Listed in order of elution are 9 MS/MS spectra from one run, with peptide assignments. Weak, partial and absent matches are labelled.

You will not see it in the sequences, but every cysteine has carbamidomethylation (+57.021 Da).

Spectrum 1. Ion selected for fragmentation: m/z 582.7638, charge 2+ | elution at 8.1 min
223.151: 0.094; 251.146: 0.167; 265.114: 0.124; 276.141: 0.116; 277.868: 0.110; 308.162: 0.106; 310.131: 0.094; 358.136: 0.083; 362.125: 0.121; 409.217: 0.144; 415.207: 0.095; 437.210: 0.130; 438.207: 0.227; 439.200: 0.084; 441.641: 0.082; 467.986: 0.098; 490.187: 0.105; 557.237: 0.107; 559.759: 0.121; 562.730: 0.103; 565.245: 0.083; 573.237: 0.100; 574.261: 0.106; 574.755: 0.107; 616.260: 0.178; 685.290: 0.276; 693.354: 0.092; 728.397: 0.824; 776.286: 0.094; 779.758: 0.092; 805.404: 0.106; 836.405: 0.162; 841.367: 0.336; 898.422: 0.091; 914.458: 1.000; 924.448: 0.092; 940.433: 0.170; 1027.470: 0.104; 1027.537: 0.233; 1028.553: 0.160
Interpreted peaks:
- 841.367: y6
- 940.433: y7 +V
- 1027.470: y8 +S
- 616.260: b5
- 574.261: p-17^2
Putative peptide: HSVYECIEK (0.70); or another sequence or form (0.30)

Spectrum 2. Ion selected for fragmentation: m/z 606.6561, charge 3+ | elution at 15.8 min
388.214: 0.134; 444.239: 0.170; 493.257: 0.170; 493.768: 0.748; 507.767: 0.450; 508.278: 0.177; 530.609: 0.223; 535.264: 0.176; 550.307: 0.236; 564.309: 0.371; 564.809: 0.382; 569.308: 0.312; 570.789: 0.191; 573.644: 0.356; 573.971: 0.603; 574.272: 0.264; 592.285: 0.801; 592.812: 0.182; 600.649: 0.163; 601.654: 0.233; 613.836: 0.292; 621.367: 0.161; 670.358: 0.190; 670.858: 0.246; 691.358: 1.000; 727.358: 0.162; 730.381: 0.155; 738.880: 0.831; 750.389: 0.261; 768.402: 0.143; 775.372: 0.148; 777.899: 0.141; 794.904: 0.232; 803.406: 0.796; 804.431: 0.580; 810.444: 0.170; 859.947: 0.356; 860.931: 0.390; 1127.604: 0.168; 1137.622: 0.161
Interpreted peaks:
- 535.264: y5
- 592.285: y6 +G
- 691.358: y7 +V
- 804.431: y8 +L
- 1137.622: y11 +HT[-18.0106]L
- 569.308: y11^2
- 670.358: y13^2 +TT
- 738.880: y14^2 +H
- 803.406: y15^2 +E
- 859.947: y16^2 +L
- 507.767: b9^2
- 1127.604: b10 +L
- 564.309: b10^2
- 613.836: b11^2 +V
- 750.389: b14^2 +GES
- 388.214: y4-18
- 574.272: y6-18
- 730.381: y14-17^2
- 794.904: y15-17^2
- 600.649: p-18^3
- 564.809: b10^2 isotope
- 670.858: y13^2 isotope
Putative peptide: VLEHTTHT[-18.0106]LLVGESATK (0.80); or another sequence or form (0.20)

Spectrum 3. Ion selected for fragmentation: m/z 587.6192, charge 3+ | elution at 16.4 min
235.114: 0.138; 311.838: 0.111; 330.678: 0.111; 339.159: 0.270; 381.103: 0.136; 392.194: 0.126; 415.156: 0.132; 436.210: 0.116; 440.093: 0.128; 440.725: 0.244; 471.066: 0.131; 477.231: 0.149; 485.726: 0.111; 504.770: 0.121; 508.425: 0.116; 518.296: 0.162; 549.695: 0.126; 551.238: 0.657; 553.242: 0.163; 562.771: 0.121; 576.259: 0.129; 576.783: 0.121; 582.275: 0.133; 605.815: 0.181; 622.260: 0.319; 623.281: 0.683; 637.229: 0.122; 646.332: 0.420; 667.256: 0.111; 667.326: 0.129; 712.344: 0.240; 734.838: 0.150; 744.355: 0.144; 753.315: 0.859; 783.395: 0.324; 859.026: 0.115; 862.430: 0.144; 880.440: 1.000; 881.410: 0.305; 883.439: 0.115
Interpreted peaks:
- 646.332: y5
- 783.395: y6 +H
- 392.194: y6^2
- 880.440: y7 +P
- 440.725: y7^2
- 504.770: y8^2 +K
- 605.815: y10^2 +AM
- 339.159: b3 +QD[-18.0106]L
- 436.210: b4 +P
- 551.238: b5 +D
- 753.315: b7 +AM
- 881.410: b8 +K
- 862.430: y7-18
- 734.838: b13-17^2
- 235.114: int(PH)
Putative peptide: QD[-18.0106]LPDAMKPHEIQEK (0.25); or QDLPD[-18.0106]AMKPHEIQEK (0.15); or another sequence or form (0.60)

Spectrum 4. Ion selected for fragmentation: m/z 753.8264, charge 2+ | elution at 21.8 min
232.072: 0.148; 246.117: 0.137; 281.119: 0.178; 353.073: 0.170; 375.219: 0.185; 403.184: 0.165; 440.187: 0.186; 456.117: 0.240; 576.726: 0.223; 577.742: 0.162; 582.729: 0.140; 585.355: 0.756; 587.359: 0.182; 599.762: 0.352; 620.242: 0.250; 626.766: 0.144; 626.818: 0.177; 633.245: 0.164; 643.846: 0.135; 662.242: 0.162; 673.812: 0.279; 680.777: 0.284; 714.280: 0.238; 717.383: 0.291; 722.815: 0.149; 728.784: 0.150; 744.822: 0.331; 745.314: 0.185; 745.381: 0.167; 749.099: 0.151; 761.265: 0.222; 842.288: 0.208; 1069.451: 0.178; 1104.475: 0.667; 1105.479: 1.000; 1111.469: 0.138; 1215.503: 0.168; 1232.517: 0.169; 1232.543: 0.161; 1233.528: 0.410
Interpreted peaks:
- 375.219: y3 +VEK
- 585.355: y5 +PL
- 745.381: y6 +C
- 1104.475: y9 +DDE
- 1232.543: y10 +Q
- 761.265: b6
- 1215.503: y10-17
- 744.822: p-17^2
- 1105.479: y9 isotope
Putative peptide: CLQDDECPLVEK selected as M+1 (0.85); or another sequence or form (0.15)

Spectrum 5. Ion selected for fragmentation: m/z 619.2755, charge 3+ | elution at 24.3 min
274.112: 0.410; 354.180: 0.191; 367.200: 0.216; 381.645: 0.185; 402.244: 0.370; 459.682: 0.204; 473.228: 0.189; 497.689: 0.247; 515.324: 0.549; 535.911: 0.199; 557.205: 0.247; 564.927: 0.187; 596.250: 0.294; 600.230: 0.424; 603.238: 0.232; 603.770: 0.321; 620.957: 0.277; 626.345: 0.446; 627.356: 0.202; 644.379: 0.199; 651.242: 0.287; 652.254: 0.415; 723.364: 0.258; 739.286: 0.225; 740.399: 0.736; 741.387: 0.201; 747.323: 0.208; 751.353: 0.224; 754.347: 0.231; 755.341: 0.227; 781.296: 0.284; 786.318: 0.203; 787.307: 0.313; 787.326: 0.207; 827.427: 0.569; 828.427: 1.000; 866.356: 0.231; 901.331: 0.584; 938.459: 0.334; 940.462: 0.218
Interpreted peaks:
- 402.244: y3 +QVR
- 515.324: y4 +L
- 626.345: y5 +Q[-17.0265]
- 740.399: y6 +N
- 827.427: y7 +S
- 535.911: y13^3
- 564.927: y14^3 +S
- 600.230: b5
- 786.318: b6 +W
- 901.331: b7 +D
- 723.364: y6-17
- 938.459: y8-17
- 651.242: int(PHDWD)
- 787.326: b6 isotope
Putative peptide: YSPHDWDQSNQ[-17.0265]LQVR (0.50); or YSPHDWDQSN[-17.0265]QLQVR (0.25); or another sequence or form (0.25)

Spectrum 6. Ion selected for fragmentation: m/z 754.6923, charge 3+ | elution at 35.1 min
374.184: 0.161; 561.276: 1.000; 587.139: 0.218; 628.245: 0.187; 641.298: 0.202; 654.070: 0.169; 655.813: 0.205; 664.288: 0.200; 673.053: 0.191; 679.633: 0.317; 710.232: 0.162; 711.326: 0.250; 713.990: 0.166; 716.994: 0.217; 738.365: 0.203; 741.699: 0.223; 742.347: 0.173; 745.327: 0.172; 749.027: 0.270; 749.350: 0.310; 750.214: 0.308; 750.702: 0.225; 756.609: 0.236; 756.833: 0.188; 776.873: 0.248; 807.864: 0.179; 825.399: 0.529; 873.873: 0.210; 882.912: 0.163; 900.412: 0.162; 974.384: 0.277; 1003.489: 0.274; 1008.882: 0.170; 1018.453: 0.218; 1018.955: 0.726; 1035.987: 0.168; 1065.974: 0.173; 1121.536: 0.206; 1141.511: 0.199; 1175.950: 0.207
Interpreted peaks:
- 738.365: y6
- 825.399: y7 +S
- 1121.536: y10 +PAQ
- 561.276: y10^2
- 776.873: y14^2
- 1018.453: y18^2
- 716.994: y19^3 +L
- 1141.511: b10
- 1065.974: y19-18^2
Putative peptide: LLDCAHDSTKPAQSSLYEAR (0.90)

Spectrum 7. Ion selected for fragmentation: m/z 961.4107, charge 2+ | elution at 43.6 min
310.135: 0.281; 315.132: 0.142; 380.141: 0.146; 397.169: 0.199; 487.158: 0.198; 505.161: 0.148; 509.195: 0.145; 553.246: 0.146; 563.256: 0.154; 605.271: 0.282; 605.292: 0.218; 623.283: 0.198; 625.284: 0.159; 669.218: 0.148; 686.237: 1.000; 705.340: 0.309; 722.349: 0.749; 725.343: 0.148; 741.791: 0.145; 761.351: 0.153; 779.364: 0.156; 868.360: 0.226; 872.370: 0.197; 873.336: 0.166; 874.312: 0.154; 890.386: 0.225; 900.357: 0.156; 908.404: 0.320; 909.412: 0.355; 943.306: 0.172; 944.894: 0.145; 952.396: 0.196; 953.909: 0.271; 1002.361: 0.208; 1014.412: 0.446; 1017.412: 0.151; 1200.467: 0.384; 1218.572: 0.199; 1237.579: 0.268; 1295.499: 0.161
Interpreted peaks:
- 310.135: y2 +QY
- 397.169: y3 +S
- 686.237: y5 +CE
- 900.357: y7 +TL
- 1014.412: y8 +N
- 1200.467: y10 +GE
- 623.283: b5
- 722.349: b6 +V
- 779.364: b7 +G
- 908.404: b8 +E
- 380.141: y3-17
- 669.218: y5-17
- 605.271: b5-18
- 761.351: b7-18
- 890.386: b8-18
- 1218.572: b11-18
- 952.396: p-18^2
- 909.412: b8 isotope
Putative peptide: IVCSYVGENTLCESQY (0.90)

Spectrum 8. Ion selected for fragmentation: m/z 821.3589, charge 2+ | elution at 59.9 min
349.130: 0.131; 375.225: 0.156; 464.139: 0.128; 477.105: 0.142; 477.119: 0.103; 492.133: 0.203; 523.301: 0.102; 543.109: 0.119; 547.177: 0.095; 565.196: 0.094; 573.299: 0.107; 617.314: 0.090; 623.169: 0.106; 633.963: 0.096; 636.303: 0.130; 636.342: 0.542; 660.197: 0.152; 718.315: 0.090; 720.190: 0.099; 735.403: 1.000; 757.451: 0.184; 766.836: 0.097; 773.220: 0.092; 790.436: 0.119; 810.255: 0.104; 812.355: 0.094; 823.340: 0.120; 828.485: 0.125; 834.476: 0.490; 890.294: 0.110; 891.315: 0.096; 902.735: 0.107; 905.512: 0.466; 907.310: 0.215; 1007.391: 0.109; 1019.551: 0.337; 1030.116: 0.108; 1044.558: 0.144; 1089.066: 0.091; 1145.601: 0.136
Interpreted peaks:
- 375.225: y3 +LSR
- 636.342: y5 +NF
- 735.403: y6 +V
- 834.476: y7 +V
- 905.512: y8 +A
- 1019.551: y9 +N
- 492.133: b4
- 623.169: b5 +M
- 907.310: b8 +NAV
- 720.190: b6-17
- 890.294: b8-17
- 464.139: a4
- 812.355: p-18^2
Putative peptide: SDECMNAVVNFLSR (0.90)

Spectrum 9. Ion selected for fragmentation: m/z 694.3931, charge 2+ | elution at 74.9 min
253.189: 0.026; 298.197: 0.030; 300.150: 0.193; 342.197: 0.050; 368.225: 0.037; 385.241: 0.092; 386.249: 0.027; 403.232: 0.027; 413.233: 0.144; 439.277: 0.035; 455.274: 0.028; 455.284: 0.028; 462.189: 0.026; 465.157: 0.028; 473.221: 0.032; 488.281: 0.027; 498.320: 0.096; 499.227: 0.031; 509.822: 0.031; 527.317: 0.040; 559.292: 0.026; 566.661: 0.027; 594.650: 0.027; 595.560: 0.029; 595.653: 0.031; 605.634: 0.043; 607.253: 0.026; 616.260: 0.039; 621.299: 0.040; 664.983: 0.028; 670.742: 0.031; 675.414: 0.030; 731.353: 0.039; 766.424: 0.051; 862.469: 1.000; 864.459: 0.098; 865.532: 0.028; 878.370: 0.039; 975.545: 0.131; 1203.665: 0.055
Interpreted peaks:
- 862.469: y8
- 975.545: y9 +L
- 488.281: y9^2
- 1203.665: y11 +DL
- 300.150: b3 +LAD
- 413.233: b4 +L
- 385.241: a4
- 342.197: int(DLL)
Putative peptide: LADLLPSVFGSLR (0.70); or another sequence or form (0.30)

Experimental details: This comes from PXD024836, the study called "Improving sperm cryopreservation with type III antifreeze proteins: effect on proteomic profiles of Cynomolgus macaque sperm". Sample conditions: organism: Macaca fascicularis; material: sperm. The enzyme used for digestion was trypsin. Acquired on timsTOF Pro.